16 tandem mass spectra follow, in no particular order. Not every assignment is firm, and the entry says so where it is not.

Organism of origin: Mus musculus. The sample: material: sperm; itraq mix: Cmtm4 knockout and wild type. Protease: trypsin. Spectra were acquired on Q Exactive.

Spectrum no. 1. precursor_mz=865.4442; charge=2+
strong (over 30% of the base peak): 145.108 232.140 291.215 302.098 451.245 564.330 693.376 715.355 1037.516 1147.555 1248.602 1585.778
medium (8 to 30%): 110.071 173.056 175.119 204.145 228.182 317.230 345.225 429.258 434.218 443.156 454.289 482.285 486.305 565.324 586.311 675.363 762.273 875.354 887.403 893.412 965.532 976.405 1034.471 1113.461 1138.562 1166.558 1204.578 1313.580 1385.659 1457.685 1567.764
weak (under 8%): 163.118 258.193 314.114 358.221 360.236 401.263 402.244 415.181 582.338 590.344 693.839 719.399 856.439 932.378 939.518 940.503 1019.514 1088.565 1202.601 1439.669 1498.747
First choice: (itraq4)-SLHTLFGDELC(cam)K(itraq4) and a sodium ion in place of a proton (+21.982 Da), position not fixed by the fragments
Probability correct: 90%
Labelled peaks: 110.071 -> imm(H); 145.108 -> whole tag; 204.145 -> a_1; 232.140 -> b_1; 291.215 -> y_1; 317.230 -> a_2; 345.225 -> b_2; 434.218 -> y_2-NH3; 451.245 -> y_2; 454.289 -> a_3; 482.285 -> b_3; 564.330 -> y_3; 565.324 -> b_4-H2O; 675.363 -> y_4-H2O; 693.376 -> y_4; 856.439 -> precursor-H2O++; 887.403 -> y_6; 1019.514 -> b_8-H2O; 1034.471 -> y_7; 1037.516 -> b_8; 1138.562 -> a_9; 1147.555 -> y_8; 1166.558 -> b_9; 1248.602 -> y_9; 1385.659 -> y_10; 1439.669 -> b_11; 1498.747 -> y_11

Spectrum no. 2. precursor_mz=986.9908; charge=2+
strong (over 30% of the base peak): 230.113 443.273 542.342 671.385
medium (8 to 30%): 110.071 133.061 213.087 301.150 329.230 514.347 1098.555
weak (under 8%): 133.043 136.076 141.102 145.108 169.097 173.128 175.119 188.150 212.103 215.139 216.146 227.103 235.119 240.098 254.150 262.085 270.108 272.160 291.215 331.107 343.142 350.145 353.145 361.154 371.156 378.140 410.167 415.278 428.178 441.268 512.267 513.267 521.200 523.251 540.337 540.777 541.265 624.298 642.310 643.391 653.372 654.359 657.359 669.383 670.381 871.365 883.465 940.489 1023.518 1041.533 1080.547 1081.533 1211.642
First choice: (itraq4)-ALNVEPDGTGLTC(cam)SLAPN
Probability correct: 99%
Chemical formula: C80[13C]3H137N22[15N]O30S | Error: -1.2 ppm
Labelled peaks: 133.043 -> imm(C(cam)); 133.061 -> y_1; 141.102 -> internal AP-CO; 145.108 -> whole tag; 169.097 -> internal AP; 188.150 -> a_1; 212.103 -> y_2-H2O; 213.087 -> y_2-NH3; 215.139 -> internal LT; 216.146 -> b_1; 227.103 -> internal EP; 230.113 -> y_2; 254.150 -> internal TGL-H2O; 262.085 -> internal TC(cam); 270.108 -> internal PDG; 272.160 -> internal TGL; 301.150 -> y_3; 329.230 -> b_2; 343.142 -> internal C(cam)SL-H2O; 361.154 -> internal C(cam)SL; 371.156 -> internal PDGT; 415.278 -> a_3; 428.178 -> internal PDGTG; 443.273 -> b_3; 514.347 -> a_4; 541.265 -> internal PDGTGL; 542.342 -> b_4; 643.391 -> a_5; 653.372 -> b_5-H2O; 654.359 -> b_5-NH3; 671.385 -> b_5; 883.465 -> b_7; 940.489 -> b_8; 1023.518 -> b_9-H2O; 1041.533 -> b_9; 1080.547 -> b_10-H2O; 1081.533 -> b_10-NH3; 1098.555 -> b_10; 1211.642 -> b_11

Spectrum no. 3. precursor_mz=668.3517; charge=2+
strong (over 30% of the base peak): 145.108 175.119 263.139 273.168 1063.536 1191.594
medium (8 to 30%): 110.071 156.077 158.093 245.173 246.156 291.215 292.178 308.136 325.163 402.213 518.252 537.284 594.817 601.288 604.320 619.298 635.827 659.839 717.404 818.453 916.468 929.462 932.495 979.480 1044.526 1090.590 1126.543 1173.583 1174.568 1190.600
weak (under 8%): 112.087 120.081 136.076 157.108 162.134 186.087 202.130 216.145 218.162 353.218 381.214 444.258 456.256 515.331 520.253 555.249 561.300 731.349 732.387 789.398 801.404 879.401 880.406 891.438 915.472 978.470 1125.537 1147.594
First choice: (itraq4)-QMNTLGQRPF
Probability correct: 99%
Chemical formula: C55[13C]3H94N17[15N]O16S | Error: +0.1 ppm
Labelled peaks: 112.087 -> imm(R-NH3); 120.081 -> imm(F); 145.108 -> whole tag; 245.173 -> a_1; 263.139 -> y_2; 273.168 -> b_1; 402.213 -> y_3-NH3; 518.252 -> b_3; 537.284 -> b_8++; 601.288 -> b_4-H2O; 604.320 -> y_5; 619.298 -> b_4; 659.839 -> precursor-NH3++; 717.404 -> y_6; 732.387 -> b_5; 789.398 -> b_6; 818.453 -> y_7; 915.472 -> y_8-NH3; 932.495 -> y_8; 1063.536 -> y_9

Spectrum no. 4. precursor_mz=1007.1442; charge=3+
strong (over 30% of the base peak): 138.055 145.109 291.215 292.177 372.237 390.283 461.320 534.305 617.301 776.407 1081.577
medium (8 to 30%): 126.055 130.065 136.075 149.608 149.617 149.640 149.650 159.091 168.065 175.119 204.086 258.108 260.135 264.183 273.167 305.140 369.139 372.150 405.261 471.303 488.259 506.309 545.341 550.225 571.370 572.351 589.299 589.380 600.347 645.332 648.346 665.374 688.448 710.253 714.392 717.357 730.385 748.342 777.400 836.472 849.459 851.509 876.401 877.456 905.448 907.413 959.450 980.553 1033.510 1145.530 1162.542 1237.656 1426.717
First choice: (itraq4)-TNQEINDWTSC(cam)VETNPSQSHSLGIR with an M+2 precursor
Probability correct: 90%
Chemical formula: C122[13C]3H197N38[15N]O46S
Labelled peaks: 145.109 -> whole tag; 159.091 -> imm(W); 175.119 -> y_1; 488.259 -> b_3; 545.341 -> y_5; 617.301 -> b_4; 665.374 -> y_6-NH3; 730.385 -> b_5; 959.450 -> b_7; 1081.577 -> y_10; 1145.530 -> b_8

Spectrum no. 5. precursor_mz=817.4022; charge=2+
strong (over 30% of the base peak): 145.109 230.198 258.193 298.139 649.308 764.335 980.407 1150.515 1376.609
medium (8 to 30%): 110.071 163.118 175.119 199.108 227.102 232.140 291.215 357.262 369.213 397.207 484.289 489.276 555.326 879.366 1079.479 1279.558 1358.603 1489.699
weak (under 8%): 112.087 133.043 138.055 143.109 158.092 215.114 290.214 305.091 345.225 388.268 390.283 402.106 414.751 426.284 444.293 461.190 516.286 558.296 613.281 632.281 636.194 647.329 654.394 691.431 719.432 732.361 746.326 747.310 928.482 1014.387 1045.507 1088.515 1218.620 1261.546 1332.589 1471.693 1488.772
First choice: (itraq4)-LPEAVTDDC(cam)GSLGR
Probability correct: 99%
Chemical formula: C64[13C]3H112N19[15N]O25S | Error: -0.0 ppm
Labelled peaks: 112.087 -> imm(R-NH3); 133.043 -> imm(C(cam)); 145.109 -> whole tag; 158.092 -> y_1-NH3; 175.119 -> y_1; 199.108 -> internal PE-CO; 215.114 -> y_2-NH3; 227.102 -> internal PE; 230.198 -> a_1; 232.140 -> y_2; 258.193 -> b_1; 298.139 -> internal PEA; 305.091 -> internal C(cam)GS; 345.225 -> y_3; 397.207 -> internal PEAV; 484.289 -> b_3; 489.276 -> y_5; 555.326 -> b_4; 613.281 -> internal PEAVTD; 632.281 -> y_6-NH3; 649.308 -> y_6; 654.394 -> b_5; 746.326 -> y_7-H2O; 747.310 -> y_7-NH3; 764.335 -> y_7; 879.366 -> y_8; 980.407 -> y_9; 1079.479 -> y_10; 1150.515 -> y_11; 1261.546 -> y_12-H2O; 1279.558 -> y_12; 1358.603 -> y_13-H2O; 1376.609 -> y_13

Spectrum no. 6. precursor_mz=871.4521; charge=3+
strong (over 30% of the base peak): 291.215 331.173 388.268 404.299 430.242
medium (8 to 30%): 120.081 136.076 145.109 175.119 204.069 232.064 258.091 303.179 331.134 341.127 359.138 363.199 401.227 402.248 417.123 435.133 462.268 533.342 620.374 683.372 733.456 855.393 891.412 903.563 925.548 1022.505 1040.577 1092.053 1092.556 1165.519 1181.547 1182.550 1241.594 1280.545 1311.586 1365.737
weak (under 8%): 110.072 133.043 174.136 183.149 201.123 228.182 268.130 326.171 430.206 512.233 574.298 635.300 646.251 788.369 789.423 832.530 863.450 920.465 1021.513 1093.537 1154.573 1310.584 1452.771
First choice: (itraq4)-GEVPC(cam)TVTTASPLDDAVLSELK(itraq4) + a sodium ion in place of a proton (+21.982 Da) (site open)
Probability correct: 90%
Labelled peaks: 133.043 -> imm(C(cam)); 145.109 -> whole tag; 174.136 -> a_1; 201.123 -> internal TV; 258.091 -> internal PC(cam); 291.215 -> y_1; 303.179 -> a_2; 326.171 -> internal EVP; 331.173 -> b_2; 341.127 -> internal PC(cam)T-H2O; 359.138 -> internal PC(cam)T; 402.248 -> a_3; 404.299 -> y_2; 430.242 -> b_3; 533.342 -> y_3; 620.374 -> y_4; 683.372 -> y_11++; 733.456 -> y_5; 788.369 -> b_6; 832.530 -> y_6; 863.450 -> y_15++; 903.563 -> y_7; 1040.577 -> y_8; 1092.053 -> y_19++; 1092.556 -> y_19++ 13C; 1365.737 -> y_11; 1452.771 -> y_12

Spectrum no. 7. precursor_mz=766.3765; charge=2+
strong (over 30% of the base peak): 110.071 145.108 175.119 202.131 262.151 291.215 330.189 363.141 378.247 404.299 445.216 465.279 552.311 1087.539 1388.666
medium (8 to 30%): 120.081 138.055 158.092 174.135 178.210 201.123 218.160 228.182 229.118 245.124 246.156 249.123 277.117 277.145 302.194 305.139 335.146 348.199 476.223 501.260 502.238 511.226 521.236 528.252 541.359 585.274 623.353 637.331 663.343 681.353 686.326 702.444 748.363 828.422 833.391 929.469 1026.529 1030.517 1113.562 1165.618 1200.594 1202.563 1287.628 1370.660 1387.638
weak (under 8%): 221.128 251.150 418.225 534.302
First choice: (itraq4)-GQN(deam)GTTFESSSK(itraq4)
Probability correct: 99%
Chemical formula: C58[13C]6H102N16[15N]2O25 | Error: -1.4 ppm
Labelled peaks: 120.081 -> imm(F); 145.108 -> whole tag; 174.135 -> a_1; 202.131 -> b_1; 221.128 -> internal TF-CO; 249.123 -> internal TF; 277.117 -> internal FE; 291.215 -> y_1; 302.194 -> a_2; 330.189 -> b_2; 378.247 -> y_2; 445.216 -> b_3; 465.279 -> y_3; 502.238 -> b_4; 534.302 -> y_4-H2O; 552.311 -> y_4; 585.274 -> b_5-H2O; 663.343 -> y_5-H2O; 681.353 -> y_5; 686.326 -> b_6-H2O; 828.422 -> y_6; 833.391 -> b_7-H2O; 929.469 -> y_7; 1030.517 -> y_8; 1087.539 -> y_9; 1202.563 -> y_10

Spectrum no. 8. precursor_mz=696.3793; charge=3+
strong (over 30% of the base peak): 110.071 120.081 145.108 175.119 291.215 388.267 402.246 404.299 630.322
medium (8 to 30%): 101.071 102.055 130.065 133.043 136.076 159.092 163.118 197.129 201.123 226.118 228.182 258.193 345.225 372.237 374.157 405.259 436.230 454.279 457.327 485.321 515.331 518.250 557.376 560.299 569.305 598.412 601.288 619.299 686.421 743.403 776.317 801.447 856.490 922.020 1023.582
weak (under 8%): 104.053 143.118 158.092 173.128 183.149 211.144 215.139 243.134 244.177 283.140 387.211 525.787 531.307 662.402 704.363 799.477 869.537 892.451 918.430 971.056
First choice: (itraq4)-LNIISNLDC(cam)VN(deam)EVIGIR
Probability correct: 98%
Chemical formula: C87[13C]3H155N24[15N]O29S | Error: -2.6 ppm
Labelled peaks: 102.055 -> imm(E); 133.043 -> imm(C(cam)); 145.108 -> whole tag; 158.092 -> y_1-NH3; 175.119 -> y_1; 258.193 -> b_1; 345.225 -> y_3; 372.237 -> b_2; 457.327 -> a_3; 485.321 -> b_3; 557.376 -> y_5; 686.421 -> y_6; 799.477 -> b_6; 801.447 -> y_7

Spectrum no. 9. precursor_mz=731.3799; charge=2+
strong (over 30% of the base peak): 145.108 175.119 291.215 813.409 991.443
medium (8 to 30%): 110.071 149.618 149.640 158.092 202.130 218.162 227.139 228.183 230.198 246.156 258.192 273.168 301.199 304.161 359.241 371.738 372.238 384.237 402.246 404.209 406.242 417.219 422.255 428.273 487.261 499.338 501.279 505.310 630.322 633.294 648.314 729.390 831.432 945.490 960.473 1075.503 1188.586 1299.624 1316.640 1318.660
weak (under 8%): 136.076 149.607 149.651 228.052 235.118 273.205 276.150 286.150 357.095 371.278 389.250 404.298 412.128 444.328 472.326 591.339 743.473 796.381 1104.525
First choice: (itraq4)-QLDEVVSENQR with an M+1 precursor
Probability correct: 99%
Chemical formula: C57[13C]3H101N18[15N]O23
Labelled peaks: 145.108 -> whole tag; 158.092 -> y_1-NH3; 175.119 -> y_1; 273.168 -> b_1; 286.150 -> y_2-NH3; 417.219 -> y_3; 501.279 -> b_3; 630.322 -> b_4; 633.294 -> y_5; 729.390 -> b_5; 831.432 -> y_7; 960.473 -> y_8; 1075.503 -> y_9; 1188.586 -> y_10

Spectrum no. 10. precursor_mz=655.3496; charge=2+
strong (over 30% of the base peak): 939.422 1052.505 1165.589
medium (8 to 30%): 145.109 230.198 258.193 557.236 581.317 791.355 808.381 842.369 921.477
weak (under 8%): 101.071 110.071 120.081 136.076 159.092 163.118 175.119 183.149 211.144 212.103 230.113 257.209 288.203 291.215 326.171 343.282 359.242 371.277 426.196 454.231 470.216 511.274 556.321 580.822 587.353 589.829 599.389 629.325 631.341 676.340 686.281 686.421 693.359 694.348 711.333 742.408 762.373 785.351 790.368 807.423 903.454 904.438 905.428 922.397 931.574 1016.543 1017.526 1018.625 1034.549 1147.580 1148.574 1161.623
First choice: (itraq4)-ILPGVEALSNM with a sodium ion in place of a proton (+21.982 Da) (unlocalised)
Probability correct: 90%
Labelled peaks: 145.109 -> whole tag; 183.149 -> internal LP-CO; 211.144 -> internal LP; 230.198 -> a_1; 258.193 -> b_1; 343.282 -> a_2; 371.277 -> b_2; 686.281 -> y_6; 785.351 -> y_7; 842.369 -> y_8; 922.397 -> y_9-NH3; 939.422 -> y_9; 1052.505 -> y_10

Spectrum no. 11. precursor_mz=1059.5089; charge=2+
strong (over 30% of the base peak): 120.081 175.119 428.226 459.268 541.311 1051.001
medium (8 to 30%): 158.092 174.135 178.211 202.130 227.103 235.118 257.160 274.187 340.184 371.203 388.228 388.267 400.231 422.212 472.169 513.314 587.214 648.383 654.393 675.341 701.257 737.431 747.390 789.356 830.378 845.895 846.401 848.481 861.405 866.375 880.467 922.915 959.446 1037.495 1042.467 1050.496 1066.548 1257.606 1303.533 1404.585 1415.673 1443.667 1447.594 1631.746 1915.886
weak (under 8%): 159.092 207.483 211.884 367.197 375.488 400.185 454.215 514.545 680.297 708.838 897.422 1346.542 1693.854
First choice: no reliable match

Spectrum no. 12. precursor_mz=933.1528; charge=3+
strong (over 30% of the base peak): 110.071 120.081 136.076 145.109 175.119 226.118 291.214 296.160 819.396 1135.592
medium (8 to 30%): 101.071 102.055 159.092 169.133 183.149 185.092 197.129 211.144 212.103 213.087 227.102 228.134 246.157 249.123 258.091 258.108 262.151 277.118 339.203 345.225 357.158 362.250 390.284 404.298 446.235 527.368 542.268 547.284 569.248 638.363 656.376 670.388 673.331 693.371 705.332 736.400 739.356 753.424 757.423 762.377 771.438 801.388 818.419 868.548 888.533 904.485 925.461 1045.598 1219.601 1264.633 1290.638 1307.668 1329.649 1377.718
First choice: (itraq4)-GPNEYIQEIEFENLSPGSVIIFR with an M+2 precursor
Probability correct: 55%
Not ruled out: none of these 45%
Labelled peaks: 101.071 -> imm(Q); 102.055 -> imm(E); 120.081 -> imm(F); 136.076 -> imm(Y); 145.109 -> whole tag; 175.119 -> y_1; 542.268 -> b_4; 705.332 -> b_5; 801.388 -> b_6-NH3; 818.419 -> b_6; 888.533 -> y_8

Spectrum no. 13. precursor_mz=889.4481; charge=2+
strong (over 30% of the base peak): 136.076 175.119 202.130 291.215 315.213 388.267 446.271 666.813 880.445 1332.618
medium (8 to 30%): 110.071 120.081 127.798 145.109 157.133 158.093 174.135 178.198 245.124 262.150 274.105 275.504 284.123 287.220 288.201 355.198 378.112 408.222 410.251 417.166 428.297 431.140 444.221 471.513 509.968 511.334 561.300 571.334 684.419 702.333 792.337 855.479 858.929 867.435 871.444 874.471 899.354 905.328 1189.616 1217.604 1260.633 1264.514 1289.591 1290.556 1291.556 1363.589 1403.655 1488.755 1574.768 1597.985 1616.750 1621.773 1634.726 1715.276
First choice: (itraq4)-GLLTYTSWEDALSR with a sodium ion in place of a proton (+21.982 Da); the site is not settled
Probability correct: 90%
Labelled peaks: 136.076 -> imm(Y); 145.109 -> whole tag; 158.093 -> y_1-NH3; 174.135 -> a_1; 175.119 -> y_1; 202.130 -> b_1; 245.124 -> y_2-NH3; 262.150 -> y_2; 287.220 -> a_2; 315.213 -> b_2; 428.297 -> b_3; 446.271 -> y_4; 511.334 -> b_4-H2O; 561.300 -> y_5; 880.445 -> precursor-H2O++; 1217.604 -> b_9; 1332.618 -> b_10; 1403.655 -> b_11

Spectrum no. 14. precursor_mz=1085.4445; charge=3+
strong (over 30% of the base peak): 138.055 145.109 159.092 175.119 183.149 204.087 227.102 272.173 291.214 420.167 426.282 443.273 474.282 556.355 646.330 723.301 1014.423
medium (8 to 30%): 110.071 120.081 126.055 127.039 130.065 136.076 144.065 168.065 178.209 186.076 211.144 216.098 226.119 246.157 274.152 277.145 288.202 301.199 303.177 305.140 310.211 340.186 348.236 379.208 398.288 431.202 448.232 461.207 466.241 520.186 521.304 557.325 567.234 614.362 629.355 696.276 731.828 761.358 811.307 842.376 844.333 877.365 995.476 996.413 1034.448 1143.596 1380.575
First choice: (itraq4)-C(cam)DFEDNSRPFC(cam)DWSQMSADDGDWIR with an M+1 precursor
Probability correct: 99%
Chemical formula: C134[13C]3H193N38[15N]O48S3
Labelled peaks: 120.081 -> imm(F); 145.109 -> whole tag; 159.092 -> imm(W); 175.119 -> y_1; 277.145 -> a_1; 288.202 -> y_2; 305.140 -> b_1; 420.167 -> b_2; 474.282 -> y_3; 520.186 -> internal PFC(cam)D; 567.234 -> b_3; 646.330 -> y_5; 696.276 -> b_4; 761.358 -> y_6; 811.307 -> b_5; 844.333 -> b_12++; 1034.448 -> y_9; 1380.575 -> y_12

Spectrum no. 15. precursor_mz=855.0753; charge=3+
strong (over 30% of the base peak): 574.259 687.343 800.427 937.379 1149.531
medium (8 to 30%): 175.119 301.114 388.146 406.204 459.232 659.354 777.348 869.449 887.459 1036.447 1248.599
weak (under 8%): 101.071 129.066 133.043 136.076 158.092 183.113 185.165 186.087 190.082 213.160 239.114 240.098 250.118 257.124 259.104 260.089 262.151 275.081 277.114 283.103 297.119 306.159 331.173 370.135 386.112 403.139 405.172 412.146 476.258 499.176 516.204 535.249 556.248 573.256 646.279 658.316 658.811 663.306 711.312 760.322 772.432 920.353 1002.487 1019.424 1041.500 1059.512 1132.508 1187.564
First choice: (itraq4)-GEQDLISN(deam)GQQVLVC(cam)NQEGSSR
Probability correct: 99%
Chemical formula: C100[13C]3H171N32[15N]O41S | Error: -2.4 ppm
Labelled peaks: 101.071 -> imm(Q); 133.043 -> imm(C(cam)); 158.092 -> y_1-NH3; 175.119 -> y_1; 185.165 -> internal VL-CO; 186.087 -> internal GQ; 213.160 -> internal VL; 257.124 -> internal QQ; 260.089 -> internal SN(deam)G; 262.151 -> y_2; 275.081 -> internal C(cam)N; 301.114 -> internal N(deam)GQ; 331.173 -> b_2; 388.146 -> internal SN(deam)GQ; 403.139 -> internal C(cam)NQ; 406.204 -> y_4; 459.232 -> b_3; 535.249 -> y_5; 556.248 -> b_4-H2O; 574.259 -> b_4; 646.279 -> y_6-NH3; 663.306 -> y_6; 687.343 -> b_5; 760.322 -> y_7-NH3; 772.432 -> a_6; 777.348 -> y_7; 800.427 -> b_6; 869.449 -> b_7-H2O; 887.459 -> b_7; 920.353 -> y_8-NH3; 937.379 -> y_8; 1002.487 -> b_8; 1019.424 -> y_9-NH3; 1036.447 -> y_9; 1041.500 -> b_9-H2O; 1059.512 -> b_9; 1132.508 -> y_10-NH3; 1149.531 -> y_10; 1187.564 -> b_10; 1248.599 -> y_11

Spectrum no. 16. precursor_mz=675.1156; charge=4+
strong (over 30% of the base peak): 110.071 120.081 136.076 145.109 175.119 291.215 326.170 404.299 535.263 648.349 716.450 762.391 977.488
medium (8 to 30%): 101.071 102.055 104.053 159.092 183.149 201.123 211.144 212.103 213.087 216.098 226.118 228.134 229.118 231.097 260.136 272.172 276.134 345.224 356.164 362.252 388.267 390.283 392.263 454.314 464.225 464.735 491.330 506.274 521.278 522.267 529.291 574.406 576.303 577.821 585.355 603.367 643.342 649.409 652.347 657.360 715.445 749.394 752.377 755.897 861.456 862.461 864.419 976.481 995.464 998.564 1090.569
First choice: (itraq4)-IITMLPSSMNAVEVYSGAN(deam)GILK(itraq4)
Probability correct: 75%
Not ruled out: none of these 25%
Labelled peaks: 102.055 -> imm(E); 104.053 -> imm(M); 136.076 -> imm(Y); 145.109 -> whole tag; 216.098 -> internal SGA; 291.215 -> y_1; 345.224 -> y_5++; 404.299 -> y_2; 454.314 -> b_3-H2O; 574.406 -> y_4; 585.355 -> b_4-H2O; 603.367 -> b_4; 648.349 -> y_11++; 716.450 -> b_5